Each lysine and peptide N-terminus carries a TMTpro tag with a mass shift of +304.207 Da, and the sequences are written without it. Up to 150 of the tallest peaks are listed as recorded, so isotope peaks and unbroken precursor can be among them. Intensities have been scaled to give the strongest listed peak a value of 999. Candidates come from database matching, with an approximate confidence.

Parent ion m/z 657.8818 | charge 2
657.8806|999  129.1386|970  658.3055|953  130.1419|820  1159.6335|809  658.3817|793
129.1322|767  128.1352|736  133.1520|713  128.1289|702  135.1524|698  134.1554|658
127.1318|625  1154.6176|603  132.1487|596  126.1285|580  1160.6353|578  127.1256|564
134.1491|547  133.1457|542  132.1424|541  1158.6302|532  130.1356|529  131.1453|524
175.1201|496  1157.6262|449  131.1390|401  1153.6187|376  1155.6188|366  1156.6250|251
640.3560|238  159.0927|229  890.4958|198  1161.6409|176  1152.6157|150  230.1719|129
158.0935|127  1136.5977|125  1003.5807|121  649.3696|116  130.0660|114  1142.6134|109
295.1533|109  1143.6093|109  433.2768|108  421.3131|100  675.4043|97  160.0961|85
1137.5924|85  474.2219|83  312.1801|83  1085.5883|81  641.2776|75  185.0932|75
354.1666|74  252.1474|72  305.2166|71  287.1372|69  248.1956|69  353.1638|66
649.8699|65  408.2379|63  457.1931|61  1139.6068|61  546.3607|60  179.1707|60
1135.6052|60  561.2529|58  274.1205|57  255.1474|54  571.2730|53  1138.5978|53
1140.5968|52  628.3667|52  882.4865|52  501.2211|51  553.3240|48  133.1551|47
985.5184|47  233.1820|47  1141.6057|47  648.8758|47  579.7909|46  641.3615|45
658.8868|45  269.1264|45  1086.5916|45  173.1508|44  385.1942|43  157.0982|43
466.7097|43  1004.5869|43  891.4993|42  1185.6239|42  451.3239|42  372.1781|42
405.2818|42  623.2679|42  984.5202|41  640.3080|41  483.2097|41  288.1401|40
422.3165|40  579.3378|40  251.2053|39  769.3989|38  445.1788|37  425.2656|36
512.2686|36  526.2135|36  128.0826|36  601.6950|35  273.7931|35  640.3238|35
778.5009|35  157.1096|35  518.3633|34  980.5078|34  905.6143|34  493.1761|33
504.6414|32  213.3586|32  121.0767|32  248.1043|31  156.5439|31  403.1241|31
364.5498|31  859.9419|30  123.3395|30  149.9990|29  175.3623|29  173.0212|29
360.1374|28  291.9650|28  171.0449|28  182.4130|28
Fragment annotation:
| m/z | ion |
|---|---|
| 175.1201 | y1 +R |
| 312.1801 | y2 +H |
| 425.2656 | y3 +L |
| 553.3240 | y4 +Q |
| 640.3560 | y5 +S |
| 769.3989 | y6 +E |
| 882.4865 | y7 +L |
| 433.2768 | b1 +Q |
| 546.3607 | b2 +L |
| 675.4043 | b3 +E |
| 890.4958 | b5 +SQ |
| 1003.5807 | b6 +L |
| 157.1096 | y1-H2O |
| 158.0935 | y1-NH3 |
| 295.1533 | y2-NH3 |
| 408.2379 | y3-NH3 |
| 405.2818 | a1 |
| 518.3633 | a2 |
| 648.8758 | prec-H2O 2+ |
| 649.3696 | prec-NH3 2+ |
| 657.8806 | prec 2+ |
| 305.2166 | cleaved tag |
| 126.1285 | reporter ion |
| 127.1256 | reporter ion |
| 127.1318 | reporter ion |
| 128.1289 | reporter ion |
| 128.1352 | reporter ion |
| 129.1322 | reporter ion |
| 129.1386 | reporter ion |
| 130.1356 | reporter ion |
| 130.1419 | reporter ion |
| 131.1390 | reporter ion |
| 131.1453 | reporter ion |
| 132.1424 | reporter ion |
| 132.1487 | reporter ion |
| 133.1457 | reporter ion |
| 133.1520 | reporter ion |
| 133.1551 | reporter ion |
| 134.1491 | reporter ion |
| 134.1554 | reporter ion |
| 135.1524 | reporter ion |
| 641.3615 | y5 isotope |
| 649.8699 | prec-NH3 2+ isotope |
| 658.3817 | prec 2+ isotope |
| 658.8868 | prec 2+ 2nd isotope |
| 891.4993 | b5 isotope |
| 1004.5869 | b6 isotope |
Peptide call: QLESQLHR [0.99]
Mods: only the fixed ones | Precursor error: +8.7 ppm | Intensity explained: 63% | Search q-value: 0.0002 | Stretches of unproven order: none

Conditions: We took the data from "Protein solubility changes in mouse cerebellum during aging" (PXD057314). The sample was obtained from Mus musculus. Conditions of this sample: run type: fraction series; material: cerebellum; fraction: 54. The protease used was trypsin. Instrument: Orbitrap Exploris 480; fragmentation: HCD.